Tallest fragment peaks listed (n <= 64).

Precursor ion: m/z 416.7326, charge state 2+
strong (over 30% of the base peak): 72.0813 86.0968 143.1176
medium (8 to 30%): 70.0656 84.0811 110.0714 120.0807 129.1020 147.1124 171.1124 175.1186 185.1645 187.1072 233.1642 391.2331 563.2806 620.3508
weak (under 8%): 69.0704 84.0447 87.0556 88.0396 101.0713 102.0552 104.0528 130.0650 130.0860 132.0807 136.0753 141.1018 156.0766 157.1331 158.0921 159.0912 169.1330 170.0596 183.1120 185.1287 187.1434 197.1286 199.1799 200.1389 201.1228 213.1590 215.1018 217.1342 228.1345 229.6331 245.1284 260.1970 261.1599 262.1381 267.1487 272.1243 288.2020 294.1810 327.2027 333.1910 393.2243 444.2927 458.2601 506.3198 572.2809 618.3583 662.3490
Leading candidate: GLVGDPFK
P(correct): 99%
Formula: C39H61N9O11
Theoretical neutral mass: 831.4491 Da
Taxon: Nasonia vitripennis
Measured neutral mass: 831.451 Da
Marked peaks:
147.1124 → y1
294.1810 → y2
391.2331 → y3
563.2806 → y5
662.3490 → y6
171.1124 → b2
327.2027 → b4
129.1020 → y1-H2O
130.0860 → y1-NH3
143.1176 → a2
185.1645 → LV-CO internal
213.1590 → LV internal
217.1342 → PF-CO internal
245.1284 → PF internal
272.1243 → VGD internal
70.0656 → imm(P)
72.0813 → imm(V)
84.0811 → imm(K-NH3)
86.0968 → imm(L/I)
88.0396 → imm(D)
120.0807 → imm(F)

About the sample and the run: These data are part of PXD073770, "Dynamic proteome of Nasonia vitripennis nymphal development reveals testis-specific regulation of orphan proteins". Taxon: Nasonia vitripennis. Enzymatic digestion was performed using trypsin. MS used: Q Exactive HF.